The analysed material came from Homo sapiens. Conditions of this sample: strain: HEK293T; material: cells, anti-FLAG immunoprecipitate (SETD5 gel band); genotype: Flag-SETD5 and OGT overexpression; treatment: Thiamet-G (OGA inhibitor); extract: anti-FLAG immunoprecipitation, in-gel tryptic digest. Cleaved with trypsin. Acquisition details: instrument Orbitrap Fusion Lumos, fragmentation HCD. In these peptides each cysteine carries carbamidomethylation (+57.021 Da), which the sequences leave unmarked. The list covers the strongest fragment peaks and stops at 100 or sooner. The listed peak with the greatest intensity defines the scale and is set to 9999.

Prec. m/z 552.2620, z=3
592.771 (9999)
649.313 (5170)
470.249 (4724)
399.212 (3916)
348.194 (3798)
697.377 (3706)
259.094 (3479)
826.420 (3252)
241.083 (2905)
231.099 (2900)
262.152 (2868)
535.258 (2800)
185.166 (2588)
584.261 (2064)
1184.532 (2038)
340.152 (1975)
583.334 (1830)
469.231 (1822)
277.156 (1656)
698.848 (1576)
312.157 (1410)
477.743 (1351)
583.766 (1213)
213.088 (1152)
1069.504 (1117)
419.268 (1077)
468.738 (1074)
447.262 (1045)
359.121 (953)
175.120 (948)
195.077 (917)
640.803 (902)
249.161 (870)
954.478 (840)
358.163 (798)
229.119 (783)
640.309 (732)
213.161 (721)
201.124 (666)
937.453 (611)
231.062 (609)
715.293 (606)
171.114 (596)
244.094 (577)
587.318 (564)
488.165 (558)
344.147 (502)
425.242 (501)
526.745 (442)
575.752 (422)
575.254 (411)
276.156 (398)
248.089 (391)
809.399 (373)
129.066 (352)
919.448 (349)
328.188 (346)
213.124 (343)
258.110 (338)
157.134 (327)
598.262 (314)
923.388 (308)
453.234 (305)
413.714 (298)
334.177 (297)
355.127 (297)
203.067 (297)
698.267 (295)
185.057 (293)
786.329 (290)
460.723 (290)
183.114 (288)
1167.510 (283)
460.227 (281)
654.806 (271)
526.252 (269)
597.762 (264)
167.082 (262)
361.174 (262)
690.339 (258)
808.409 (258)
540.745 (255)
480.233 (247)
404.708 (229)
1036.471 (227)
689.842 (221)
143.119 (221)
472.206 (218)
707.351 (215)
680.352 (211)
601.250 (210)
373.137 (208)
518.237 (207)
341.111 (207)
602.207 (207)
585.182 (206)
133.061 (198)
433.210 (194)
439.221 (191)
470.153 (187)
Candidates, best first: {"EEVIDDQENLAHSR": 0.99}
Modifications: none
Molecular formula: C67H107N21O28
Mass error: +2.9 ppm
Matched intensity: 77%
Cleavages seen: 12 of 13
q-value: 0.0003
Protein match: Histone-lysine N-methyltransferase SETD5 (SETD5, Q9C0A6)
Position in protein: 494-507
Species: Homo sapiens
Measured neutral mass: 1653.764 Da
Order not fixed by the main ion series: none
Marked peaks: 592.771 -> y10^2+ | 649.313 -> y11^2+ | 470.249 -> y4 | 399.212 -> y3 | 697.377 -> y6 | 259.094 -> b2 | 826.420 -> y7 | 241.083 -> b2-H2O | 231.099 -> a2 | 262.152 -> y2 | 535.258 -> y9^2+ | 185.166 -> int. VI-CO | 584.261 -> y10-NH3^2+ | 1184.532 -> y10 | 340.152 -> b3-H2O | 583.334 -> y5 | 469.231 -> y8-NH3^2+ | 698.848 -> y12^2+ | 477.743 -> y8^2+ | 583.766 -> y10-H2O^2+ | 1069.504 -> y9 | 468.738 -> y8-H2O^2+ | 359.121 -> int. DDQ | 175.120 -> y1 | 640.803 -> y11-NH3^2+ | 954.478 -> y8 | 358.163 -> b3 | 229.119 -> int. EV | 640.309 -> y11-H2O^2+ | 213.161 -> int. VI | 201.124 -> int. EV-CO | 937.453 -> y8-NH3 | 231.062 -> int. DD | 244.094 -> int. DQ | 488.165 -> int. DDQE | 344.147 -> int. IDD | 526.745 -> y9-NH3^2+ | 809.399 -> y7-NH3 | 328.188 -> int. VID | 258.110 -> int. QE | 453.234 -> b4-H2O | 413.714 -> y7^2+ | 355.127 -> int. DQE-H2O | 203.067 -> int. DD-CO | 526.252 -> y9-H2O^2+ | 690.339 -> y12-NH3^2+ | 808.409 -> y7-H2O | 404.708 -> y7-H2O^2+ | 689.842 -> y12-H2O^2+ | 472.206 -> int. IDDQ | 680.352 -> y6-NH3 | 373.137 -> int. DQE | 433.210 -> y11^3+